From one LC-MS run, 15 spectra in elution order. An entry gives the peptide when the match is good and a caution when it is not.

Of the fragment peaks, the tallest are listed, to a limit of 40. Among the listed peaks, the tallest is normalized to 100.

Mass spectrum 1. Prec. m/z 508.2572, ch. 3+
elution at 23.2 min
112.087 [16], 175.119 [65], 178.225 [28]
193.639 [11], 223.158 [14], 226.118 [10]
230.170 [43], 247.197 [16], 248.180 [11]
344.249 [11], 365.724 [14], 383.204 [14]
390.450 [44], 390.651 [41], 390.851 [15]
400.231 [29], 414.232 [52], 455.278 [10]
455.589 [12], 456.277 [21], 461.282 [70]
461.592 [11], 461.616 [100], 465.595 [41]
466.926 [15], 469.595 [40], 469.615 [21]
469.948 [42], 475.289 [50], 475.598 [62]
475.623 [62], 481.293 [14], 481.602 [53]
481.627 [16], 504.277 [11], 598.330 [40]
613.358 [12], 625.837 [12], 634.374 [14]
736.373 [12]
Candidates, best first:
  (tmt)-RSPTSS(ph)PTPQR (moderate)
  (tmt)-RSPTS(ph)SPTPQR (very weak)
The peaks do not settle the modification site.
Identified fragments (best match):
y1: 175.12
y3: 400.23
y5: 598.33
b1^2: 193.64
y3-NH3: 383.20
b2-NH3: 456.28
b6-H3PO4^2: 414.23
b10-H3PO4^2: 625.84
prec-H3PO4^3: 475.60
immonium R-NH3: 112.09
whole tag: 230.17

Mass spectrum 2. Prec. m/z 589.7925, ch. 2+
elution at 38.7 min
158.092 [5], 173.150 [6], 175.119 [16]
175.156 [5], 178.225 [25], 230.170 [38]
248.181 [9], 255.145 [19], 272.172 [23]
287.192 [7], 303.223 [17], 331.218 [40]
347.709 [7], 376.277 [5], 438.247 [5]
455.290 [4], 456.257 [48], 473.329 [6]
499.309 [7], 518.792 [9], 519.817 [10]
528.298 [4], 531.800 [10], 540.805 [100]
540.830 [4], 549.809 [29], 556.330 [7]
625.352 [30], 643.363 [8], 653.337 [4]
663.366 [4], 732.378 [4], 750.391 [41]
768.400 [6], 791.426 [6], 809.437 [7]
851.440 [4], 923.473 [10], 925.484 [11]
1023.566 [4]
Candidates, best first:
  (tmt)-TPAGS(ph)PSPR (moderate)
  (tmt)-TPAGSPS(ph)PR (very weak)
The peaks do not settle the modification site.
Identified fragments (best match):
y1: 175.12
y2: 272.17
y4: 456.26
b1: 331.22
b3: 499.31
b4: 556.33
y1-NH3: 158.09
y2-NH3: 255.15
y4-H2O: 438.25
y7-H3PO4: 653.34
y8-H3PO4: 750.39
b5-H3PO4: 625.35
b7-H3PO4: 809.44
a1: 303.22
prec-H3PO4^2: 540.81
whole tag: 230.17

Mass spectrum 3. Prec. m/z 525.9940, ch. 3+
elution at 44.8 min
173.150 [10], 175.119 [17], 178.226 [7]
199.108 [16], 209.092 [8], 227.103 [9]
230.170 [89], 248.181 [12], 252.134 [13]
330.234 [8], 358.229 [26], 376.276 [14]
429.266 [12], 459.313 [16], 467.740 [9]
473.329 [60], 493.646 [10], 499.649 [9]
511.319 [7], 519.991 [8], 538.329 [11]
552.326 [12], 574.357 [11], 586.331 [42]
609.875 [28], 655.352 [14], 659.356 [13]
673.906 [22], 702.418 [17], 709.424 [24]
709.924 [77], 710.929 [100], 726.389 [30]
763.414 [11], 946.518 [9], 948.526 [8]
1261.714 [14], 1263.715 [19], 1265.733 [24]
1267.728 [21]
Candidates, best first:
  (tmt)-QATESK(tmt)PK(tmt) (very strong)
Matched intensity: 34% | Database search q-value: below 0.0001 | Order not fixed by the main ion series: T3-E4, S5-K6
Identified fragments:
y1: 376.28
y2: 473.33
y4^2: 459.31
y6^2: 574.36
y7^2: 609.88
b1: 358.23
b2: 429.27
b4: 659.36
b6^2: 552.33
a1: 330.23
prec-H2O^3: 519.99
whole tag: 230.17

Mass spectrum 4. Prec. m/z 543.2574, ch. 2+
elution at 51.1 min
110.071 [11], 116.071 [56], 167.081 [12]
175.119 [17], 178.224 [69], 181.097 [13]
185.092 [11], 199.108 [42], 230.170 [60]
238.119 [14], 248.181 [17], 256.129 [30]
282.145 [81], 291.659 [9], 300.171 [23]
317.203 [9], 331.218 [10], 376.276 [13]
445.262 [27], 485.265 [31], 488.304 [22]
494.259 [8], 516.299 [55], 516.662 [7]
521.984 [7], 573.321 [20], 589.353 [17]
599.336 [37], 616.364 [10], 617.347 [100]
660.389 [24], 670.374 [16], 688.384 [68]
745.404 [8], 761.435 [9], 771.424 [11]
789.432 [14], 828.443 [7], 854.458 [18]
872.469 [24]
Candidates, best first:
  (tmt)-TNATATT(ph)P (very strong)
Matched intensity: 57% | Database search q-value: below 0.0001 | Order not fixed by the main ion series: none
Identified fragments:
y1: 116.07
b1: 331.22
b2: 445.26
b3: 516.30
b4: 617.35
b5: 688.38
b6: 789.43
y2-H3PO4: 199.11
b4-H2O: 599.34
b5-H2O: 670.37
b6-H2O: 771.42
b7-H3PO4: 872.47
a3: 488.30
a4: 589.35
a5: 660.39
a6: 761.44
whole tag: 230.17

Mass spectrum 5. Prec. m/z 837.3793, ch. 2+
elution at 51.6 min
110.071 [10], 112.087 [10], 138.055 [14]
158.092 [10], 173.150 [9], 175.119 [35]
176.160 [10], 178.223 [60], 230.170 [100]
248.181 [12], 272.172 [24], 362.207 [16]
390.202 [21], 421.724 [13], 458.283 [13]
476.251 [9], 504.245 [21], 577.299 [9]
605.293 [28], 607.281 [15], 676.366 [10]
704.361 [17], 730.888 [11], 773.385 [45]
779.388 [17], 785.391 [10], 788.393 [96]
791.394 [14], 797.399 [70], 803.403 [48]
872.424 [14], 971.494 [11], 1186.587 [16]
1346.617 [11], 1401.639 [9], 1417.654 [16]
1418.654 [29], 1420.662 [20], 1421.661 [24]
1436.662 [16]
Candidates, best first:
  (tmt)-C(cam)NTVS(ph)PVSGNSSR (very strong)
Matched intensity: 57% | Order not fixed by the main ion series: P6-V7, S8-S12
Identified fragments:
y1: 175.12
y6: 607.28
y8: 803.40
b1: 390.20
b2: 504.25
b3: 605.29
b4: 704.36
y1-NH3: 158.09
y8-H2O: 785.39
y9-H3PO4: 872.42
y10-H3PO4: 971.49
y12-H3PO4: 1186.59
b5-H3PO4: 773.39
a1: 362.21
a2: 476.25
a3: 577.30
a4: 676.37
prec-H3PO4^2: 788.39
immonium R-NH3: 112.09
whole tag: 230.17

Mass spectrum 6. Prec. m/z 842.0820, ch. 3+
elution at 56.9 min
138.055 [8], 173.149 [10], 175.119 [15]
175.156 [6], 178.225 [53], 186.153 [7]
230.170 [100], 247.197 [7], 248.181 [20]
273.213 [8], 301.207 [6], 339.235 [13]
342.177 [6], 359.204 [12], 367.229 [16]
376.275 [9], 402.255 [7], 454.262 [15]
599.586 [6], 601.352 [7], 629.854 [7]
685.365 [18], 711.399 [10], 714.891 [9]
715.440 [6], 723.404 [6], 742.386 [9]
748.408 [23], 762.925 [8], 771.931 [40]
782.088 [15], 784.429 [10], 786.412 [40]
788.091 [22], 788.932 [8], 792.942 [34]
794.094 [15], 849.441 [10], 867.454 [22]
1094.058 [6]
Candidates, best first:
  (tmt)-HSLSGSS(ph)PGM(ox)K(tmt)DTPQTPSR (weak)
  (tmt)-HSLSGS(ph)SPGM(ox)K(tmt)DTPQTPSR (very weak)
The peaks do not settle the modification site.
Identified fragments (best match):
y1: 175.12
y3: 359.20
y6: 685.37
y7: 786.41
y9^2: 629.85
b1: 367.23
b2: 454.26
b5: 711.40
y3-NH3: 342.18
b7-H3PO4: 867.45
a1: 339.24
whole tag: 230.17

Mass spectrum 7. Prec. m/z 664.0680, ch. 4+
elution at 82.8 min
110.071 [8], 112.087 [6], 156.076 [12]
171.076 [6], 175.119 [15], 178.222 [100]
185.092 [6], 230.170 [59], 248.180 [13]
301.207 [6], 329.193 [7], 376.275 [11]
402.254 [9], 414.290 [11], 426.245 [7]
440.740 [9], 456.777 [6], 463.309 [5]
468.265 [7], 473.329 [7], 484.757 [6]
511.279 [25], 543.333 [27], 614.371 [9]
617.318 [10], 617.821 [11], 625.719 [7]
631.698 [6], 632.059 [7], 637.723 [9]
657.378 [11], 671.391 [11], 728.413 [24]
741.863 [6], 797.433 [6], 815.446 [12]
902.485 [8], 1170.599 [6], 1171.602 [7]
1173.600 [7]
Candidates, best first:
  (tmt)-ALEAGGSTSAM(ox)TPDS(ph)PPTPTQRR (weak)
  (tmt)-ALEAGGSTSAM(ox)TPDSPPT(ph)PTQRR (weak)
The peaks do not settle the modification site.
Identified fragments (best match):
y1: 175.12
y5: 657.38
y5^2: 329.19
b1: 301.21
b2: 414.29
b3: 543.33
b4: 614.37
b5: 671.39
b6: 728.41
b7: 815.45
y9-H3PO4^2: 511.28
y11-H3PO4^2: 617.32
b7-H2O: 797.43
immonium R-NH3: 112.09
whole tag: 230.17
y11-H3PO4^2 iso1: 617.82

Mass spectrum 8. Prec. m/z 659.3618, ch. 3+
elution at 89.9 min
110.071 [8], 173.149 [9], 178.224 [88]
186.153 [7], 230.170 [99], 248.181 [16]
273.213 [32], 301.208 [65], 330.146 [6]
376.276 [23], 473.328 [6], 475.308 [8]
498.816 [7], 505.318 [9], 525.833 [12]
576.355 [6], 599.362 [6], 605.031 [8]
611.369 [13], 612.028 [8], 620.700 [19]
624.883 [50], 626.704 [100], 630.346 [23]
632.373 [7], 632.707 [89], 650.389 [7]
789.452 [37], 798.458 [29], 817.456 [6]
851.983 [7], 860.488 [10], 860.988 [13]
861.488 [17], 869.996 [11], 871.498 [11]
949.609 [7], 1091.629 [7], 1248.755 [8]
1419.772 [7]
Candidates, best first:
  (tmt)-APYS(ph)PTTSK(tmt)EK(tmt) (very strong)
Matched intensity: 53% | Order not fixed by the main ion series: P2-S4, S8-K9
Identified fragments:
y1: 376.28
y2: 505.32
y4: 949.61
y4^2: 475.31
y5^2: 525.83
y6^2: 576.36
y7: 1248.76
y7^2: 624.88
b1: 301.21
y10-H3PO4^2: 789.45
b4-H3PO4: 630.35
a1: 273.21
prec-H3PO4^3: 626.70
whole tag: 230.17

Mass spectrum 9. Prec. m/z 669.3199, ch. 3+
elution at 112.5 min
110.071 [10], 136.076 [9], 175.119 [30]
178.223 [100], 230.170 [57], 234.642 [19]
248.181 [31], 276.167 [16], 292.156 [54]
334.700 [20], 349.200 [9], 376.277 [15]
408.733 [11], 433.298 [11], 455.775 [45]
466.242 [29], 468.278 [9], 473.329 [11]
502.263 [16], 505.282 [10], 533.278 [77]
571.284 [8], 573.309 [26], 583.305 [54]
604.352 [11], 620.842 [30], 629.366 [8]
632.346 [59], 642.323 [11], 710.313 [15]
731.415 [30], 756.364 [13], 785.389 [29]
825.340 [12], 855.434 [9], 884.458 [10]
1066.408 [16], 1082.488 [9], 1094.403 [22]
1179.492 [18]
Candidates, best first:
  (tmt)-THDILEDVNAS(ph)PETR (very strong)
Matched intensity: 31% | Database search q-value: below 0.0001 | Order not fixed by the main ion series: T1-H2, I4-S11, P12-E13
Identified fragments:
y1: 175.12
y2: 276.17
y4: 502.26
b2: 468.28
b2^2: 234.64
b3: 583.31
b3^2: 292.16
y5-H3PO4: 571.28
y6-H3PO4: 642.32
y7-H3PO4: 756.36
y8-H3PO4: 855.43
immonium H: 110.07
whole tag: 230.17

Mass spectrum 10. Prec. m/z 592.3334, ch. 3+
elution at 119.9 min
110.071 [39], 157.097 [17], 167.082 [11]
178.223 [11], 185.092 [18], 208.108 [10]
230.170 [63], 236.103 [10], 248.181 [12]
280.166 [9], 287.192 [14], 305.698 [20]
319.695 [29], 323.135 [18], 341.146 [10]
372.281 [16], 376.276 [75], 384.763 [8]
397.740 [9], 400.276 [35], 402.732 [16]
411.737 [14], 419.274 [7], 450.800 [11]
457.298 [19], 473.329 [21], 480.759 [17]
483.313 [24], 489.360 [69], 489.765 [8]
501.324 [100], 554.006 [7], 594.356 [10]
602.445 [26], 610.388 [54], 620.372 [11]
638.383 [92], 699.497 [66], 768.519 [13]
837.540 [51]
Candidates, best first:
  (tmt)-GLTHPSSS(ph)PLLK(tmt) (strong)
Matched intensity: 78% | Order not fixed by the main ion series: P5-S6, S7-S8
Identified fragments:
y1: 376.28
y2: 489.36
y3: 602.45
y4: 699.50
b1: 287.19
b2: 400.28
b3: 501.32
b4: 638.38
b4^2: 319.70
b6^2: 411.74
y5-H3PO4: 768.52
y5-H3PO4^2: 384.76
b3-H2O: 483.31
b4-H2O: 620.37
b6-H2O^2: 402.73
b8-H3PO4^2: 489.77
a2: 372.28
a3: 473.33
a4: 610.39
internal-PS-CO: 157.10
internal-PS-H2O: 167.08
internal-PS: 185.09
immonium H: 110.07
whole tag: 230.17

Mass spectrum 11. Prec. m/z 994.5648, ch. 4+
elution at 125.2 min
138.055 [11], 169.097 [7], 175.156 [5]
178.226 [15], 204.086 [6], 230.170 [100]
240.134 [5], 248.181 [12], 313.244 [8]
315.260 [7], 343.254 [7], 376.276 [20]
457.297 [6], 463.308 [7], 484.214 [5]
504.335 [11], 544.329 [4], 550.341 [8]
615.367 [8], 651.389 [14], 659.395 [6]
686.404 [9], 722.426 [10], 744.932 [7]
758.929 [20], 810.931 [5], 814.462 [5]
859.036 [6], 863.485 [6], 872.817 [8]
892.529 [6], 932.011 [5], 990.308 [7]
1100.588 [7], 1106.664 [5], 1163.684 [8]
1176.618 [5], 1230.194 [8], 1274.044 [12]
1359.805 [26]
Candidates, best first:
  (tmt)-LNSAAQNSSGK(tmt)PAASSSNQK(tmt)PVGLTGLATSSK(tmt) (very strong)
Matched intensity: 71% | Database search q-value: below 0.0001 | Order not fixed by the main ion series: N7-K11, P12-Q19, P21-V22, L24-T25, G26-L27
Identified fragments:
y1: 376.28
y2: 463.31
y3: 550.34
y4: 651.39
y5: 722.43
y7: 892.53
y9: 1106.66
y10: 1163.68
y12: 1359.81
y13^2: 859.04
y21^2: 1230.19
b1: 343.25
b2: 457.30
b3: 544.33
b4: 615.37
b5: 686.40
b6: 814.46
b11^2: 758.93
b20^3: 872.82
a1: 315.26
prec-NH3^4: 990.31
internal-PA: 169.10
internal-PAA: 240.13
whole tag: 230.17

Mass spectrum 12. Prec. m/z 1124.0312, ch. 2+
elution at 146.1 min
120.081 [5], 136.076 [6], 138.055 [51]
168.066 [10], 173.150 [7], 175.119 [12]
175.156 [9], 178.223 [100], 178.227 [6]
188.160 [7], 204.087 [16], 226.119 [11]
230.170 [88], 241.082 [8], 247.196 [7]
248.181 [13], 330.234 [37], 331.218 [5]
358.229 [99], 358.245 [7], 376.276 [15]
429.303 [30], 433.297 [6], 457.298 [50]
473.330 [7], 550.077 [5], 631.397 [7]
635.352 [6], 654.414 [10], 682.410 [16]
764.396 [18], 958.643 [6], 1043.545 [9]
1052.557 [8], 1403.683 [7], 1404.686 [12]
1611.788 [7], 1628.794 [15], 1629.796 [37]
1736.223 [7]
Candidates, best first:
  (tmt)-QVPQPS(ph)SASLDEYTLM(ox)R (very weak)
  (tmt)-QVPQPSS(ph)ASLDEYTLM(ox)R (very weak)
  (tmt)-QVPQPSSASLDEY(ph)TLM(ox)R (very weak)
  (tmt)-QVPQPSSAS(ph)LDEYTLM(ox)R (very weak)
The peaks do not settle the modification site.
Identified fragments (best match):
y1: 175.12
b1: 358.23
b2: 457.30
b4: 682.41
y5-CH4SO: 635.35
y6-CH4SO: 764.40
a1: 330.23
a2: 429.30
a4: 654.41
immonium Y: 136.08
whole tag: 230.17

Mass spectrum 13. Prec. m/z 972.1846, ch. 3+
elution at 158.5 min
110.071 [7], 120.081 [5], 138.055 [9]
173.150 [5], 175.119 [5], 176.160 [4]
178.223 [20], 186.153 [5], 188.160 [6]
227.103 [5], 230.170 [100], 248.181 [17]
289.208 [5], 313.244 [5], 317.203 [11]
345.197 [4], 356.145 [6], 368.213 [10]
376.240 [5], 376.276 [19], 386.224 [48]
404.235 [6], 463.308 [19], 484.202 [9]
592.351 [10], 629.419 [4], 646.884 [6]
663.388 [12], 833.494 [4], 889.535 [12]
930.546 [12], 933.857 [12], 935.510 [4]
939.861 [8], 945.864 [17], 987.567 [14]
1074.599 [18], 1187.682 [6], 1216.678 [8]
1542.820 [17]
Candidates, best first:
  (tmt)-SS(ph)PYGTLK(tmt)PEEISGPGLAESK(tmt) (moderate)
  (tmt)-SSPYGT(ph)LK(tmt)PEEISGPGLAESK(tmt) (very weak)
  (tmt)-SSPY(ph)GTLK(tmt)PEEISGPGLAESK(tmt) (very weak)
The peaks do not settle the modification site.
Identified fragments (best match):
y1: 376.28
y2: 463.31
y3: 592.35
y4: 663.39
y6: 833.49
y7: 930.55
y8: 987.57
y9: 1074.60
y10: 1187.68
y13: 1542.82
b1: 317.20
b2: 484.20
b2-H3PO4: 386.22
a1: 289.21
internal-PE: 227.10
internal-PEE: 356.15
internal-GTLK(tmt): 629.42
internal-PYGTLK(tmt): 889.54
whole tag: 230.17

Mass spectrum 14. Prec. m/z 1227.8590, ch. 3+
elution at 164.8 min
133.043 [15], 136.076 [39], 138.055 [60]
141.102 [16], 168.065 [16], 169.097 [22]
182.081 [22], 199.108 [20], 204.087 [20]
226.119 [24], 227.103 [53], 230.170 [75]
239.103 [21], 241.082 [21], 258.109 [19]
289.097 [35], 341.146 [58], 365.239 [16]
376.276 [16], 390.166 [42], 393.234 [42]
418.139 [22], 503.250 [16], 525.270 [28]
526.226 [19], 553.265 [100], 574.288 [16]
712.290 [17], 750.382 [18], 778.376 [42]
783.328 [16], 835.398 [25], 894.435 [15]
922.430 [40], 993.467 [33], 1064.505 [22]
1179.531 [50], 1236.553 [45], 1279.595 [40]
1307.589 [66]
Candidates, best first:
  (tmt)-YC(cam)PQGSAADGAPAGDGQGEAPEYLAYC(cam)QEEAGY (strong)
Matched intensity: 87% | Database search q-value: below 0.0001 | Order not fixed by the main ion series: P3-Q4, P12-A31
Identified fragments:
y1: 182.08
y2: 239.10
b1: 393.23
b2: 553.27
b4: 778.38
b5: 835.40
b6: 922.43
b7: 993.47
b8: 1064.51
b9: 1179.53
b10: 1236.55
b11: 1307.59
a1: 365.24
a2: 525.27
a4: 750.38
a6: 894.44
a11: 1279.60
internal-AP-CO: 141.10
internal-AP: 169.10
internal-PE-CO: 199.11
internal-PQ: 226.12
internal-PE: 227.10
internal-QE: 258.11
internal-C(cam)Q: 289.10
internal-DGAP: 341.15
internal-PEY: 390.17
internal-C(cam)QE: 418.14
internal-PEYL: 503.25
internal-PAGDGQ: 526.23
internal-PEYLA: 574.29
immonium C(cam): 133.04
immonium Y: 136.08
whole tag: 230.17

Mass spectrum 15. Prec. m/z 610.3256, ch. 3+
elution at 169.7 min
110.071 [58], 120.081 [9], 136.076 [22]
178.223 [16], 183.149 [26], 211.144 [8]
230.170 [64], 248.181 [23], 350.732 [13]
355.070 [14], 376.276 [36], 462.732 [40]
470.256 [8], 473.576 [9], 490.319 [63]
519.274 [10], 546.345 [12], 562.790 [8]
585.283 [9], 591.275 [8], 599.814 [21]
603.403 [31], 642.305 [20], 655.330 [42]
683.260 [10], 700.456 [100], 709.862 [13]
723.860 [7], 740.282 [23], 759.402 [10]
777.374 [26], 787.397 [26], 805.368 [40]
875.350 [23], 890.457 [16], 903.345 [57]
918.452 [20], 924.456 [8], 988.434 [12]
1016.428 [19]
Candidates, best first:
  (tmt)-GNS(ph)DGYIIPINK(tmt) (very strong)
Matched intensity: 62% | Order not fixed by the main ion series: G1-D4
Identified fragments:
y1: 376.28
y2: 490.32
y3: 603.40
y4: 700.46
y4^2: 350.73
b4: 683.26
b5: 740.28
b6: 903.35
b7: 1016.43
b3-H3PO4: 470.26
b4-H3PO4: 585.28
b5-H3PO4: 642.31
b6-H3PO4: 805.37
b7-H3PO4: 918.45
a6: 875.35
a7: 988.43
internal-IP-CO: 183.15
internal-IP: 211.14
immonium Y: 136.08
whole tag: 230.17

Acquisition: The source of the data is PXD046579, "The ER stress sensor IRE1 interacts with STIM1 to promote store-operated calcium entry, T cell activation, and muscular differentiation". Organism(s): Mus musculus. Phosphoproteomic comparison of IRE1 knockout mouse embryonic fibroblasts with knockout cells re-expressing HA-tagged IRE1, grown in 25 mM glucose medium. Biological replicates of both genotypes were TMT-labelled, pooled and analysed in a single multiplexed run after phosphopeptide enrichment. Conditions of this sample: strain: mouse embryonic fibroblasts; material: cells; medium: 25 mM glucose medium; extract: Fe-NTA phosphopeptide enrichment; mixed genotypes: IRE1 knockout and IRE1 knockout with IRE1-HA re-expression. Protein digestion was performed with trypsin. For these measurements the instrument was Orbitrap Fusion Lumos and fragmentation was done by HCD.